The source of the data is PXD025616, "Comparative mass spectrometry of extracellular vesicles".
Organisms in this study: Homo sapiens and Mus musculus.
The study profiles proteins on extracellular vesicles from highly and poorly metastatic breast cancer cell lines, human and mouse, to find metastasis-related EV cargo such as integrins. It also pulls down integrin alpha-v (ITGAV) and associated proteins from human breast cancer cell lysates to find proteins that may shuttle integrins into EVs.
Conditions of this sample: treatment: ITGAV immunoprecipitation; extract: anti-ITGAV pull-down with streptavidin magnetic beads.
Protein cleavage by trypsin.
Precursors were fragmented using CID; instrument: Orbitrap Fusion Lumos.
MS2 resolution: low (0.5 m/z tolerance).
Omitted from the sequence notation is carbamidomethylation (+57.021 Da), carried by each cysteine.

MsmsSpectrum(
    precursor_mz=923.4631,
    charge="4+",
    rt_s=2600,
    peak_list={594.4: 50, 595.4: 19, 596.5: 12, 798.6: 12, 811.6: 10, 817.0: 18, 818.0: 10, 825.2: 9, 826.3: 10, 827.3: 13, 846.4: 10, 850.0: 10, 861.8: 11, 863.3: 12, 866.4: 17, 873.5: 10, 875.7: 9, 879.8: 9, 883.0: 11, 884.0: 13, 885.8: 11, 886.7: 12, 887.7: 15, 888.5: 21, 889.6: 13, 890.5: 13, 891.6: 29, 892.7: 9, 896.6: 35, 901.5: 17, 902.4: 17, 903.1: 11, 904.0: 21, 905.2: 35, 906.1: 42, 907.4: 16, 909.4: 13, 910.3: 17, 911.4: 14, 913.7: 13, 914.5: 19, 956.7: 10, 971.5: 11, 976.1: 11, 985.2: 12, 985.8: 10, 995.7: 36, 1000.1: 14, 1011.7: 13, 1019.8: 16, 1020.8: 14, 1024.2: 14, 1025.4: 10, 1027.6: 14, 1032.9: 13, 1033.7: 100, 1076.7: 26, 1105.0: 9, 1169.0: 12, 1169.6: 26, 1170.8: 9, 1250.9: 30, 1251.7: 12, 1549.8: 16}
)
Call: SVFMPRPQAVGSSNYASTSAGLKYPGSGADLPPPQR
Assignment confidence: 90%
Other contenders: none close
PTMs: none | Molecular formula: C162H252N46O51S | Monoisotopic mass: 3689.8260 Da | Backbone bonds with an ion: 8 of 35 | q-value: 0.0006 | Protein match: BRISC complex subunit Abraxas 2 (ABRAXAS2, Q15018) | Position in protein: 328-363 | Species: Homo sapiens | Observed mass: 3689.823 Da | Order taken from the database: S1-Y15, S19-L22, K23-Y24, P25-D30, P32-R36
Annotation:
y(5)	594.4
y(5)+i	595.4
b(15)^2	811.6
y(18)^2	906.1
y(19)^2	956.7
b(30)^3	995.7
y(20)^2	1000.1
b(22)^2	1105.0
b(23)^2 or y(34)^3	1169.0
b(24)^2	1250.9